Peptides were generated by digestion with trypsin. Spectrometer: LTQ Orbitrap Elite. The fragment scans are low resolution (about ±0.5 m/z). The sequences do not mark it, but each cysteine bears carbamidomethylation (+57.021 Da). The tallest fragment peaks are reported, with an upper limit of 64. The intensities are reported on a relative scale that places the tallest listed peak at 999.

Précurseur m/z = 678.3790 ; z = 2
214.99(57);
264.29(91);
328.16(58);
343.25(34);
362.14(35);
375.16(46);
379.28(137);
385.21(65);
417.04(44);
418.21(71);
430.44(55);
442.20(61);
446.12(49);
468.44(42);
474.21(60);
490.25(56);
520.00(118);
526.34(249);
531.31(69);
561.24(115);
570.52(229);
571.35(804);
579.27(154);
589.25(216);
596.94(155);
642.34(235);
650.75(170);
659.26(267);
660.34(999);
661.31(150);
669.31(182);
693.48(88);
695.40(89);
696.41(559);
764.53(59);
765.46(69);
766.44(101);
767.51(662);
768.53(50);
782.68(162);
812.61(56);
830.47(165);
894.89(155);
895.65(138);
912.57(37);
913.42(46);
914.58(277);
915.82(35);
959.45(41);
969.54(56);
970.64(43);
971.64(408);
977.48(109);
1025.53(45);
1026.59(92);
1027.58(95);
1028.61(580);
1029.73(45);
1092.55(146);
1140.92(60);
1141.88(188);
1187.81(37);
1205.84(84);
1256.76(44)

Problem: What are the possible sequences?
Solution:
1) VDLGGFAGLFDLK(+4) (99%)

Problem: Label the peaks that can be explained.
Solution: [(660.34, "b7"), (571.35, "y11²⁺ or b6-H2O"), (767.51, "y7"), (1028.61, "y10"), (696.41, "y6"), (971.64, "y9"), (914.58, "y8"), (526.34, "y4"), (642.34, "b7-H2O"), (589.25, "b6"), (1141.88, "y11"), (669.31, "precursor-H2O²⁺"), (830.47, "b9"), (661.31, "b7 M+1"), (1092.55, "b11"), (379.28, "y3"), (977.48, "b10"), (264.29, "y2"), (385.21, "b4"), (442.20, "b5"), (328.16, "b3"), (214.99, "b2"), (768.53, "y7 M+1"), (1029.73, "y10 M+1"), (1256.76, "y12"), (959.45, "b10-H2O")]